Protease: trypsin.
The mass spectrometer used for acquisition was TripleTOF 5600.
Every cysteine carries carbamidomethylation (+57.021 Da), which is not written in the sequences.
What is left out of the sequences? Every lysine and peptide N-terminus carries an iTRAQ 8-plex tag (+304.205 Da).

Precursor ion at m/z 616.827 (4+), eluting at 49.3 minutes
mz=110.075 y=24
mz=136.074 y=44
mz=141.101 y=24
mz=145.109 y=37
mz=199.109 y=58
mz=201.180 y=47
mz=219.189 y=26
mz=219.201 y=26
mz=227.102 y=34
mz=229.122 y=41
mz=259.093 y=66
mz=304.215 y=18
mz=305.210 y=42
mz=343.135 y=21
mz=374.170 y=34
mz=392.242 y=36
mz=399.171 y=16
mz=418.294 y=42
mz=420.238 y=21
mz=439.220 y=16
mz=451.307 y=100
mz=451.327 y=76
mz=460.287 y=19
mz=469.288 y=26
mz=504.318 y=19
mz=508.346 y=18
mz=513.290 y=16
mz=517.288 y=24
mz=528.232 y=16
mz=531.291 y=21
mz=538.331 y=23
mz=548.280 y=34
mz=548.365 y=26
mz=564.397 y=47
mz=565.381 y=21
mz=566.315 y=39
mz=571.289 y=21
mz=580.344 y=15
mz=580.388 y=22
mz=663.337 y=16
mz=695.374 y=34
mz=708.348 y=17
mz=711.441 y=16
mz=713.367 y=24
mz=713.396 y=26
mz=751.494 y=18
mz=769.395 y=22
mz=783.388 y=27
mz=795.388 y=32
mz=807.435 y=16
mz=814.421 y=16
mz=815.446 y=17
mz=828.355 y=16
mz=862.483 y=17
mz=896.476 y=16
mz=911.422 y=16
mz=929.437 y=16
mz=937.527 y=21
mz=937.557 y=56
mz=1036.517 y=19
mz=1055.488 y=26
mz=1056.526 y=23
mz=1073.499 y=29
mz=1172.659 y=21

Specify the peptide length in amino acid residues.
17 residues in total.

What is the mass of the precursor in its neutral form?
Subtract 1.00728 from the m/z and multiply the result by 4: 2463.279 Da.

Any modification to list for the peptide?
No, none.

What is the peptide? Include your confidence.
SSSFTDGSLVEIPEFLK
Probability correct: 99%
Alternative assignments: none in contention

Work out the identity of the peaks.
cleaved tag 305.210
internal PEF 374.170
b1 392.242
y1 451.327
y5-H2O^2+ 460.287
y5^2+ 469.288
y2 564.397
b3 566.315
b4-H2O 695.374
b4 713.367
b5 814.421
b6-H2O 911.422
b6 929.437
y5 937.557
b8-H2O 1055.488
b8 1073.499

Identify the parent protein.
Uncharacterized protein (Ahy_A06g028190, A0A445CQH5), residues 451 to 467 (other genes whose proteins hold it: 1).